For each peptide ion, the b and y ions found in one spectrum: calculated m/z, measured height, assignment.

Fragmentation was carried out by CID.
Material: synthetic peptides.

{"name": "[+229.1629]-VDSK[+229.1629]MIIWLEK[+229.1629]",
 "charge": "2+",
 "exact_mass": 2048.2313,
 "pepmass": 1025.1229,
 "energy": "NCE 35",
 "peak_list": [[803.494, 100, "y9 2+"], [804.482, 44, "y4"], [1245.764, 30, "b7"], [1132.680, 26, "b6"], [917.566, 23, "y5"], [376.276, 19, "y1"], [888.555, 17, "b4"], [618.402, 16, "y3"], [444.266, 15, "b2"], [1431.843, 15, "b8"], [505.318, 14, "y2"], [1673.970, 14, "b10"], [861.007, 13, "y10 2+"], [1605.980, 12, "y9"], [1161.690, 11, "y7"], [623.386, 10, "b7 2+"], [1544.927, 10, "b9"], [716.425, 9, "b8 2+"], [772.967, 9, "b9 2+"], [566.844, 7, "b6 2+"], [837.489, 7, "b10 2+"], [759.978, 5, "y8 2+"], [1721.007, 5, "y10"], [1030.650, 4, "y6"], [510.302, 3, "b5 2+"], [1518.948, 3, "y8"], [329.239, 2, "b1"], [531.298, 1, "b3"]]}

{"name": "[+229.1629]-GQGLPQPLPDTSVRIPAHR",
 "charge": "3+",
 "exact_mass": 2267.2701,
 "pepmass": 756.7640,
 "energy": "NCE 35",
 "peak_list": [[518.804, 100, "y9 2+"], [1047.587, 62, "b18 2+"], [585.356, 51, "b4"], [1232.684, 38, "b10"], [842.468, 31, "y15 2+"], [810.467, 28, "b6"], [1020.604, 21, "b8"], [729.912, 17, "y13 2+"], [472.272, 15, "b3"], [480.268, 13, "y4"], [838.470, 13, "b14 2+"], [624.844, 12, "y11 2+"], [927.521, 10, "y17 2+"], [979.057, 10, "b17 2+"], [593.352, 8, "y5"], [895.012, 8, "b15 2+"], [899.010, 6, "y16 2+"], [415.250, 5, "b2"], [1036.601, 5, "y9"], [576.318, 4, "y10 2+"], [943.539, 4, "b16 2+"], [287.192, 3, "b1"], [424.764, 3, "y7 2+"], [681.386, 3, "y12 2+"], [793.942, 3, "y14 2+"], [935.553, 3, "y8"], [991.550, 3, "y18 2+"], [1248.681, 3, "y11"], [375.230, 2, "y6 2+"], [383.215, 2, "y3"], [468.280, 2, "y8 2+"], [682.409, 2, "b5"], [848.521, 2, "y7"], [312.178, 1, "y2"]]}

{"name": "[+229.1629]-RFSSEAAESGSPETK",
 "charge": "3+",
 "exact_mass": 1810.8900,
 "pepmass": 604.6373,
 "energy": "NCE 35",
 "peak_list": [[782.876, 100, "b13 2+"], [554.285, 24, "b8 2+"], [669.828, 21, "b11 2+"], [833.400, 17, "b14 2+"], [248.160, 14, "y2"], [474.256, 13, "y4"], [418.727, 12, "b5 2+"], [626.312, 11, "b10 2+"], [705.341, 9, "y7"], [489.764, 8, "b7 2+"], [454.245, 7, "b6 2+"], [561.288, 7, "y5"], [834.384, 7, "y8"], [718.354, 6, "b12 2+"], [618.309, 5, "y6"], [533.340, 4, "b2"], [553.254, 3, "y11 2+"], [836.446, 3, "b5"], [905.421, 3, "y9"], [976.458, 3, "y10"], [310.690, 2, "b3 2+"], [354.206, 2, "b4 2+"], [377.203, 2, "y3"], [386.271, 2, "b1"], [620.372, 2, "b3"], [713.820, 2, "y14 2+"], [907.484, 2, "b6"], [978.521, 2, "b7"], [1338.649, 2, "b11"], [353.174, 1, "y7 2+"], [488.733, 1, "y10 2+"], [640.286, 1, "y13 2+"], [707.404, 1, "b4"], [1107.563, 1, "b8"]]}

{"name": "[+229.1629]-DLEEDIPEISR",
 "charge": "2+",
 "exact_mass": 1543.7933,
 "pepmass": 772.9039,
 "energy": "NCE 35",
 "peak_list": [[831.393, 100, "b5"], [714.414, 90, "y6"], [944.477, 21, "b6"], [601.330, 15, "y5"], [345.197, 10, "b1"], [587.324, 10, "b3"], [716.366, 10, "b4"], [375.235, 9, "y3"], [829.441, 8, "y7"], [958.484, 8, "y8"], [1170.573, 8, "b8"], [1200.611, 8, "y10"], [1087.527, 5, "y9"], [458.281, 4, "b2"], [1283.657, 2, "b9"], [1370.689, 2, "b10"]]}